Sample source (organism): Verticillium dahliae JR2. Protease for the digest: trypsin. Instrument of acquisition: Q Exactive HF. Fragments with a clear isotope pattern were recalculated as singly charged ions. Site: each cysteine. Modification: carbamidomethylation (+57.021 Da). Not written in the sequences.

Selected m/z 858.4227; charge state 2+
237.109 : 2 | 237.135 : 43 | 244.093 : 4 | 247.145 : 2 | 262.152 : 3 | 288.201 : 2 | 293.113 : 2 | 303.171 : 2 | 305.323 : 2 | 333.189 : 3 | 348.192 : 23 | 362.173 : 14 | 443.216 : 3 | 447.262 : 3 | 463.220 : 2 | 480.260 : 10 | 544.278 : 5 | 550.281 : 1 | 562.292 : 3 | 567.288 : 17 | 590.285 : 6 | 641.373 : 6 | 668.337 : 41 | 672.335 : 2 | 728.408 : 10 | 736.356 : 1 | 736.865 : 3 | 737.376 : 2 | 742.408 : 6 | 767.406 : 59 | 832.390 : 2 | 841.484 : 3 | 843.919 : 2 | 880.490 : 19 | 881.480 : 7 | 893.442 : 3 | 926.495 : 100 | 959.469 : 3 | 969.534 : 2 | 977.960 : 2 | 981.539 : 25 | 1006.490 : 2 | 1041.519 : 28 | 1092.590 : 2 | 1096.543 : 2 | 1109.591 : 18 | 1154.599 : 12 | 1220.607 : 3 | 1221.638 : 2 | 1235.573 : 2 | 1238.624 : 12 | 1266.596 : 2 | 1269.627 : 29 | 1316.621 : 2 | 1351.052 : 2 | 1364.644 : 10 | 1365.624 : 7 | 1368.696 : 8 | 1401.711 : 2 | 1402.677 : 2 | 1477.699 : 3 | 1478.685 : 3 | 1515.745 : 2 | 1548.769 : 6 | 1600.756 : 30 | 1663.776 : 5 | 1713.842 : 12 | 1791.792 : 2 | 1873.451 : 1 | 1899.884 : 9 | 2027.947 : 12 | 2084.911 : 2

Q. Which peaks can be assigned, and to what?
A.
mz,ion
262.15,y2 +SR
333.19,y3 +A
480.26,y4 +F
567.29,y5 +S
668.34,y6 +T
767.41,y7 +V
880.49,y8 +L
981.54,y9 +T
1109.59,y10 +Q
1401.71,y12 +YE
1365.62,b12-H2O

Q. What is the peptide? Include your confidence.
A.
* ADQYEQTLVTSFASR	highly likely, 90%

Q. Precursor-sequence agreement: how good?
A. The mass error is +8.5 ppm, as the calculated m/z is 858.4154.

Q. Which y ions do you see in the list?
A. y2, y3, y4, y5, y6, y7, y8, y9, y10 and y12.

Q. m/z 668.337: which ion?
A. At m/z 668.337 the ion is y6, which denotes the last 6 residues (TSFASR), charge 1+.